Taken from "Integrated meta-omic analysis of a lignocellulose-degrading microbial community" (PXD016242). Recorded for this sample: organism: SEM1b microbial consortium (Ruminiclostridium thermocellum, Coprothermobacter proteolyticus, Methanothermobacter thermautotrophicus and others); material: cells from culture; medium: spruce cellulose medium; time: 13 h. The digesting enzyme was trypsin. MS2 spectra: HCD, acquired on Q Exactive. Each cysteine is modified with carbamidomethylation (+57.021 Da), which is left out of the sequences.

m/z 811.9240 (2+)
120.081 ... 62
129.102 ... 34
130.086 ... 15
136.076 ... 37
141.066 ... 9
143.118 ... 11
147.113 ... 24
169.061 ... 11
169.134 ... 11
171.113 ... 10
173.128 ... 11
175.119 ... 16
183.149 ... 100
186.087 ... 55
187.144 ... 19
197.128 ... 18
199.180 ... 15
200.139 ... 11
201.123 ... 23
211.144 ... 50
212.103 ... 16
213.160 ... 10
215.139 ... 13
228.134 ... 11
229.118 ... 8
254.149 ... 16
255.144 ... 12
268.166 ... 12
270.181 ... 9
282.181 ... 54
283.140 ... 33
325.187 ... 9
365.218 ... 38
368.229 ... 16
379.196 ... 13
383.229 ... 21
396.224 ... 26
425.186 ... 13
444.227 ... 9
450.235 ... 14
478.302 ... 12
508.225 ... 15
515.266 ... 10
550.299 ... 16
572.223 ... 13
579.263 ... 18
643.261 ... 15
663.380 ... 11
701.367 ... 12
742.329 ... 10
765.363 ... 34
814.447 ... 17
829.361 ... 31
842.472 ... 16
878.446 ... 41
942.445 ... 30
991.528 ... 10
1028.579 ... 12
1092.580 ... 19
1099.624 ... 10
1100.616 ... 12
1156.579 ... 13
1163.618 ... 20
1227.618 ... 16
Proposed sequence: ANPIATILSVAM[+15.9949]MM[+15.9949]K (prob. 0.50); alternatively ANPIATILSVAM[+15.9949]M[+15.9949]MK (prob. 0.45)
The site of the modification is ambiguous.
Organism: Acetivibrio thermocellus
Labelled peaks for the leading candidate:
- 186.087: b2
- 282.181: int PIA
- 878.446: y8-CH4SO
- 765.363: y7-CH4SO
- 129.102: y1-H2O
- 283.140: b3
- 829.361: y7
- 942.445: y8
- 396.224: b4
- 147.113: y1
- 383.229: int PIAT
- 1163.618: y11-CH4SO
- 1092.580: y10-CH4SO
- 579.263: y5-CH4SO
- 368.229: a4
- 1227.618: y11
- 550.299: b6-H2O
- 508.225: y4-CH4SO
- 643.261: y5
- 130.086: y1-NH3
- 450.235: b5-NH3
- 1156.579: y10
- 572.223: y4
- 379.196: b4-NH3
- 425.186: y3
- 255.144: a3
- 169.061: b2-NH3
- 663.380: b7-H2O
- 742.329: y6
- 991.528: y9-CH4SO
- 325.187: int NPI